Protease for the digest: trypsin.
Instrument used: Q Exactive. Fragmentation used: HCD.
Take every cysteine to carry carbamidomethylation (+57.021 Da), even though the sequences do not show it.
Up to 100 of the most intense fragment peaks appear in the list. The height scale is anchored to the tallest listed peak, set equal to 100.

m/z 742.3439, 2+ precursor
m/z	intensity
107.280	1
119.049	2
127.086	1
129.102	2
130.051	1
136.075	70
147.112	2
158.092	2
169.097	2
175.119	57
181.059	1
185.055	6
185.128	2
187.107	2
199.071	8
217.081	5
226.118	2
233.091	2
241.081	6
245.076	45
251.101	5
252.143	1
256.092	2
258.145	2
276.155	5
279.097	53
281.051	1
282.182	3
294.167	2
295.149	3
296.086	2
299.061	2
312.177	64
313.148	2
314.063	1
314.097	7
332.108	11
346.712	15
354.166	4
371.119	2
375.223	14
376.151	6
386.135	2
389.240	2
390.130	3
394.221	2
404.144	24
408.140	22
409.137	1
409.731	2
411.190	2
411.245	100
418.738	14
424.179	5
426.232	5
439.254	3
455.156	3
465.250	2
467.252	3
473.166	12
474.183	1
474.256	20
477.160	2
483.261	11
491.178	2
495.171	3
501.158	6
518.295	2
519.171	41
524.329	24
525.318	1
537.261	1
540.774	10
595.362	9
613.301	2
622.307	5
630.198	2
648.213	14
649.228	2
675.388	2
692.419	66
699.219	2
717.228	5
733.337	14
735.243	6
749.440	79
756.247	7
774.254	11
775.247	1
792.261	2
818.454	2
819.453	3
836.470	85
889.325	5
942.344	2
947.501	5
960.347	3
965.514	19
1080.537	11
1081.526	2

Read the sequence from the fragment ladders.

Precursor m/z 742.3439, charge 2+, neutral mass 1482.673 Da.

y series, read from the C-terminus, starting from water plus a proton (19.018):
y1 175.119: +156.101 = R
y2 312.177: +137.058 = H
y3 411.245: +99.068 = V
y4 524.329: +113.084 = L/I
y5 595.362: +71.033 = A
y6 692.419: +97.057 = P
y7 749.440: +57.021 = G
y8 836.470: +87.030 = S
y9 965.514: +129.044 = E
y10 1080.537: +115.023 = D
From: last y ion; to: whole peptide (MH+); difference: 403.14 = a stretch that the mass alone does not identify

Reading from the N-terminal end, the b series starts at a proton (1.007):
b 241.081: +240.074 = a stretch that the mass alone does not identify
b 404.144: +163.063 = Y
b 519.171: +115.027 = D
b 648.213: +129.042 = E
b 735.243: +87.030 = S
b 792.261: +57.018 = G
b 889.325: +97.064 = P
b 960.347: +71.022 = A

Sequence with mass gaps: [240.074]YDESGPALVHR. L stands for leucine or isoleucine, which have the same mass.

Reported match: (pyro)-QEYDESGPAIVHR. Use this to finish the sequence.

The gap of 240.074 is (pyro)-QE, calculated 240.075.
The peptide's calculated mass is 1482.674 Da.

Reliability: 0.99
Labelled peaks: imm(Y) (136.075) | y1-NH3 (158.092) | int PA (169.097) | y1 (175.119) | int AI (185.128) | int ES-H2O (199.071) | int ES (217.081) | int GPA (226.118) | b2 (241.081) | int DE (245.076) | int YD-CO (251.101) | int YD (279.097) | int PAI (282.182) | y2-H2O (294.167) | y2-NH3 (295.149) | y2 (312.177) | int SGPA (313.148) | int DES-H2O (314.097) | int DES (332.108) | y6++ (346.712) | y7++ (375.223) | a3 (376.151) | b3-H2O (386.135) | int EYD-H2O (390.130) | y3-NH3 (394.221) | b3 (404.144) | int EYD (408.140) | y8-H2O++ (409.731) | y3 (411.245) | y8++ (418.738) | y9-H2O++ (474.256) | y9++ (483.261) | a4 (491.178) | int YDES (495.171) | b4-H2O (501.158) | b4 (519.171) | y4 (524.329) | y10++ (540.774) | y5 (595.362) | y11-H2O++ (613.301) | y11++ (622.307) | b5-H2O (630.198) | b5 (648.213) | y6-NH3 (675.388) | y6 (692.419) | b6-H2O (717.228) | parent-H2O++ (733.337) | b6 (735.243) | y7 (749.440) | b7-H2O (774.254) | b7-NH3 (775.247) | b7 (792.261) | y8-H2O (818.454) | y8 (836.470) | b8 (889.325) | b9-H2O (942.344) | y9-H2O (947.501) | b9 (960.347) | y9 (965.514) | y10 (1080.537)